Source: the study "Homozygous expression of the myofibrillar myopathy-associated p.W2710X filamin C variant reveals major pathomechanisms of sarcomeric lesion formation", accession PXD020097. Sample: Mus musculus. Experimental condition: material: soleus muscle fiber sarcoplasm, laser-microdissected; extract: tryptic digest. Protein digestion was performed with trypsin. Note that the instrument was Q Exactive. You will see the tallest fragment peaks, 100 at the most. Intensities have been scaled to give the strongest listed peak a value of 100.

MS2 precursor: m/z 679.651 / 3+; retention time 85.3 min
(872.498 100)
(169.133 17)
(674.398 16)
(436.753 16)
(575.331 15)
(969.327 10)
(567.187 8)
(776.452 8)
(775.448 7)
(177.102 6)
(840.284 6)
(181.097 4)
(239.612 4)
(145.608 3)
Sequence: [Carbamidomethyl]-FSC[Carbamidomethyl]DTDGEPVPTVTWLR (prob. 35%)
Precursor neutral mass: 2035.931 Da
Peak identities: 177.10 is a1 | 436.75 is y7++ | 567.19 is b4 | 575.33 is y4 | 674.40 is y5 | 775.45 is y6 | 840.28 is b7 | 872.50 is y7 | 969.33 is b8